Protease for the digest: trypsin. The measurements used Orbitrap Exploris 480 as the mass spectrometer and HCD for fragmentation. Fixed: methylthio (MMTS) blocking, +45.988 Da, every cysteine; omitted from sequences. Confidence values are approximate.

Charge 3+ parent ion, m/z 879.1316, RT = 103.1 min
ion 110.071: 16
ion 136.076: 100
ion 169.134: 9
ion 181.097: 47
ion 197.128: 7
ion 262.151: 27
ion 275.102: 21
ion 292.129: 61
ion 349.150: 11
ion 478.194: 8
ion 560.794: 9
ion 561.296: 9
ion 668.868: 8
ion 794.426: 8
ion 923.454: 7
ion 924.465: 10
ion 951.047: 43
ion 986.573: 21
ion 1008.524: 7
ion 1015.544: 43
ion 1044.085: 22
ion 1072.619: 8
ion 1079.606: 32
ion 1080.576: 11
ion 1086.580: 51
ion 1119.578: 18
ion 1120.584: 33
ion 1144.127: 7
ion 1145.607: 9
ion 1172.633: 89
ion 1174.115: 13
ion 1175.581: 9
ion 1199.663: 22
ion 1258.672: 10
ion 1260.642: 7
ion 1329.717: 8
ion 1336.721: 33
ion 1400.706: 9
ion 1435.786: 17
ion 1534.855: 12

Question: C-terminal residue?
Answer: It is arginine (R).

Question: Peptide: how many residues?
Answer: Peptide length = 25 residues.

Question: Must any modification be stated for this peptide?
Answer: No reportable modification.

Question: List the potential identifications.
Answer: YQGEADAPVAVVVHIAPESVLIDSR [very strong]

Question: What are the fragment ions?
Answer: 262.151 [y2 +SR], 1015.544 [y9], 1086.580 [y10 +A], 1199.663 [y11 +I], 1336.721 [y12 +H], 668.868 [y12²⁺], 1435.786 [y13 +V], 1534.855 [y14 +V], 951.047 [y18²⁺], 986.573 [y19²⁺ +A], 1044.085 [y20²⁺ +D], 1079.606 [y21²⁺ +A], 1144.127 [y22²⁺ +E], 1172.633 [y23²⁺ +G], 292.129 [b2 +YQ], 349.150 [b3 +G], 478.194 [b4 +E], 275.102 [b2-NH3], 1008.524 [b20-NH3²⁺], 169.134 [PV-CO internal], 197.128 [PV internal], 110.071 [H immonium], 136.076 [Y immonium]

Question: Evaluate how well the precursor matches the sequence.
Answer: Against the calculated m/z of 879.1291, the error is +2.9 ppm.

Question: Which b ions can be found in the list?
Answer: b2, b3 and b4.

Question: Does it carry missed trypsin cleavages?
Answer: None.

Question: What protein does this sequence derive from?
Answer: Zinc phosphodiesterase ELAC protein 2 (Elac2, Q8CGS5), residues 328 to 352.